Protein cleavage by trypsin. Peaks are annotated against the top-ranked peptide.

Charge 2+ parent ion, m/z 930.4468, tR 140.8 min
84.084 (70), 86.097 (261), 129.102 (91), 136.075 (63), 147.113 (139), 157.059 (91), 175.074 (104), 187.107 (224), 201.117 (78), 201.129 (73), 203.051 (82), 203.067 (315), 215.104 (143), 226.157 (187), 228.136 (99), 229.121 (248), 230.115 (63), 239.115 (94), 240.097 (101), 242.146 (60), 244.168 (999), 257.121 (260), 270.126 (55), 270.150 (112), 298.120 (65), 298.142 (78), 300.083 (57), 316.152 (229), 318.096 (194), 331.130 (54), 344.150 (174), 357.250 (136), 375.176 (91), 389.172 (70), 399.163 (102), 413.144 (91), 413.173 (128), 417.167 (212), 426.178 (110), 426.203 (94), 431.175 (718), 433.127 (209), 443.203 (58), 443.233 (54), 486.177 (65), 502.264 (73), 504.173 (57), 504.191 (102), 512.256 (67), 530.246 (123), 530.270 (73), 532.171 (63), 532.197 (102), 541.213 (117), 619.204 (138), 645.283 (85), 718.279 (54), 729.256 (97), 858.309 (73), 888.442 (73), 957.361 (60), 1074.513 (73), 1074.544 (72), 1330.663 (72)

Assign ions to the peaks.
y1 +K at 147.113, y2 +P at 244.168, y3 +I at 357.250, y8 at 888.442, y9 +W at 1074.513, b2 +SD at 203.067, b3 +L at 316.152, b4 +D at 431.175, b5 +V at 530.246, y1-H2O at 129.102, y2-H2O at 226.157, b3-H2O at 298.142, b4-H2O at 413.173, a2 at 175.074, internal DV-CO at 187.107, internal DV at 215.104, internal VQ at 228.136, internal DL at 229.121, internal QQ at 257.121, internal DSD-H2O at 300.083, internal DSD at 318.096, internal DLD at 344.150, internal SDDV at 417.167, internal DSDD at 433.127, internal QQW at 443.203, internal WDSD at 504.173, imm K-NH3 at 84.084, imm L/I at 86.097

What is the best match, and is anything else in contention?
SDLDVQQWDSDDVIPK (99%)

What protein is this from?
Glyoxylate reductase/hydroxypyruvate reductase (LOC398508, Q6NTT1), residues 42 to 57 (not unique: other genes encoding it, 2).

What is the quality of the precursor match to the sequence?
The calculated m/z equals 930.4365; accordingly, the error equals +11.0 ppm.